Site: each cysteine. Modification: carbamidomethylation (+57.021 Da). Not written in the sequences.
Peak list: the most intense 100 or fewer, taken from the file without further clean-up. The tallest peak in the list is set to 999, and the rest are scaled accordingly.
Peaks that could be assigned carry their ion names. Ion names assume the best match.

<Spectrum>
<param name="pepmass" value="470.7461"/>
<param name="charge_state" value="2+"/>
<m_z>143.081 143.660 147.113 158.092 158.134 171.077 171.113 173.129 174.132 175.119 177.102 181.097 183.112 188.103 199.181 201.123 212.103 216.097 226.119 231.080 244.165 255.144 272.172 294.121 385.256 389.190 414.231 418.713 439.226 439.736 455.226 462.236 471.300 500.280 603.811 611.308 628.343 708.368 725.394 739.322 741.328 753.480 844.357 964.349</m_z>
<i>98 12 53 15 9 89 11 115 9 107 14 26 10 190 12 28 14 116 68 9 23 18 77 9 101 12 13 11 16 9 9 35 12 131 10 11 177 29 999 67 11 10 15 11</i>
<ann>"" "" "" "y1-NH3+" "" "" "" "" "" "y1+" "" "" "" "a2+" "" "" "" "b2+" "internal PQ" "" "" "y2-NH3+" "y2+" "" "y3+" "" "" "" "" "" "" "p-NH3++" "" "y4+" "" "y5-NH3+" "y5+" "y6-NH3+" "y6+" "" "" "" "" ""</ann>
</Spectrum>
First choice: NTPQDLPR
Confidence: firm, 99%
Lower-ranked matches: none found
Explained intensity: 73% | Protein: Uncharacterized protein (CELE_K03B8.6, Q21182) | Position in protein: 224-231 | Organism: Caenorhabditis elegans

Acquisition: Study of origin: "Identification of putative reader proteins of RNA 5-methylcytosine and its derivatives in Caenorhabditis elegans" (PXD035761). Sample origin: Caenorhabditis elegans. The sample was digested using trypsin. Data were collected on Q Exactive. Fragment peaks have been charge-reduced to 1+ wherever their charge could be determined.